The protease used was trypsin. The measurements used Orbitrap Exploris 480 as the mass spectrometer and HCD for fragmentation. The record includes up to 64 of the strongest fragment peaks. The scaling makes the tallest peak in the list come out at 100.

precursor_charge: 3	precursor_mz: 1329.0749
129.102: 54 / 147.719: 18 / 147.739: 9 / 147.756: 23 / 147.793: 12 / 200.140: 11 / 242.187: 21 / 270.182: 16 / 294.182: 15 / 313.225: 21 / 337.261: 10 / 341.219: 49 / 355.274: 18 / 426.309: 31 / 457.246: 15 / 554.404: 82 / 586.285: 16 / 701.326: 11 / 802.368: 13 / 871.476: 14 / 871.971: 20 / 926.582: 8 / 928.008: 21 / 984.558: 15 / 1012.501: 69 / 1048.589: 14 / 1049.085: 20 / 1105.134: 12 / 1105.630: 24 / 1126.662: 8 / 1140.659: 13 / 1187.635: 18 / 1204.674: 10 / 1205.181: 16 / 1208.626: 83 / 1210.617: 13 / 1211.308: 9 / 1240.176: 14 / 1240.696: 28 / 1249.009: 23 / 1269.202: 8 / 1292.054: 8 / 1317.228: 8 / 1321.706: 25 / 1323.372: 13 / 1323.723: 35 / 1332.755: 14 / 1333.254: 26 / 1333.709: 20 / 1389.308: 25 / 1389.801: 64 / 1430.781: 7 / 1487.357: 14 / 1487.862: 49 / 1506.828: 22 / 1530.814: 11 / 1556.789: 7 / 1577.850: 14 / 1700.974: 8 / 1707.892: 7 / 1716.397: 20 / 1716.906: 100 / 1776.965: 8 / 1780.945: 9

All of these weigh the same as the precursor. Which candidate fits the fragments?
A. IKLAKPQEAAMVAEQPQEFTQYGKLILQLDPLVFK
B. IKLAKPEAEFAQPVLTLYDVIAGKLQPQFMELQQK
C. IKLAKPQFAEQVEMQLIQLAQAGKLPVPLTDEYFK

Answer: C

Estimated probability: 99%
Interpreted peaks: [(294.182, "y2"), (457.246, "y3"), (586.285, "y4"), (701.326, "y5"), (802.368, "y6"), (1012.501, "y8"), (1208.626, "y10"), (1321.706, "y11"), (1506.828, "y13"), (1577.850, "y14"), (1776.965, "y16"), (1716.397, "y30²⁺"), (242.187, "b2"), (355.274, "b3"), (426.309, "b4"), (554.404, "b5"), (926.582, "b8"), (1126.662, "b10"), (871.476, "b15²⁺"), (928.008, "b16²⁺"), (984.558, "b17²⁺"), (1048.589, "b18²⁺"), (1105.134, "b19²⁺"), (1140.659, "b20²⁺"), (1204.674, "b21²⁺"), (1240.176, "b22²⁺"), (1332.755, "b24²⁺"), (1389.308, "b25²⁺"), (1487.357, "b27²⁺"), (129.102, "y1-H2O"), (1707.892, "y30-NH3²⁺"), (337.261, "b3-H2O"), (1323.723, "b24-H2O²⁺"), (1323.372, "prec-NH3³⁺"), (200.140, "int AK"), (313.225, "int KLA"), (871.971, "b15²⁺ M+1"), (1049.085, "b18²⁺ M+1"), (1105.630, "b19²⁺ M+1"), (1205.181, "b21²⁺ M+1"), (1333.254, "b24²⁺ M+1"), (1389.801, "b25²⁺ M+1")]